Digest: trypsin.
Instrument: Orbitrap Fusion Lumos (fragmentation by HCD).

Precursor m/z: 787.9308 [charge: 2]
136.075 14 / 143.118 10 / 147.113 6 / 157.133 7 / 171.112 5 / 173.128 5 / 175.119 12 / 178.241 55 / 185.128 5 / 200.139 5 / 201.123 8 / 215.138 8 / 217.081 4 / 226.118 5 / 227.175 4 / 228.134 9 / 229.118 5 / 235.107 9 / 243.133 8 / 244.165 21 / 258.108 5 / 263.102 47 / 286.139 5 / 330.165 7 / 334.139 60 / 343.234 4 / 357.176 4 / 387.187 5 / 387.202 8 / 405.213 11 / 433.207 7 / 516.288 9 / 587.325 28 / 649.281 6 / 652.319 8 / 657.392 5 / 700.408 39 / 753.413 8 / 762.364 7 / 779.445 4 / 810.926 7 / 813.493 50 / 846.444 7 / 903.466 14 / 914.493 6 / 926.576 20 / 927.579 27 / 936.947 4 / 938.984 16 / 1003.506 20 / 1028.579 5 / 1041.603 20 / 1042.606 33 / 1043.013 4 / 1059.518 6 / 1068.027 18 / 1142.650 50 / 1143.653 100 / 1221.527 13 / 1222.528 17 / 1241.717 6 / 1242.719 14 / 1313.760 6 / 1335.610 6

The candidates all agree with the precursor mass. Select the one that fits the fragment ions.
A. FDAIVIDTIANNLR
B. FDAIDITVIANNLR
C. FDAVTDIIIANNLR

FDAVTDIIIANNLR, candidate C. Matched fragment ions of the b and y series: 7 for A, 7 for B and 14 for C.

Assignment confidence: 99%
What each peak is: 175.12 = y1, 516.29 = y4, 587.33 = y5, 700.41 = y6, 813.49 = y7, 926.58 = y8, 1041.60 = y9, 1142.65 = y10, 1241.72 = y11, 263.10 = b2, 334.14 = b3, 433.21 = b4, 649.28 = b6, 762.36 = b7, 235.11 = a2, 405.21 = a4, 286.14 = int DAV, 330.17 = int TDI, 387.19 = int DAVT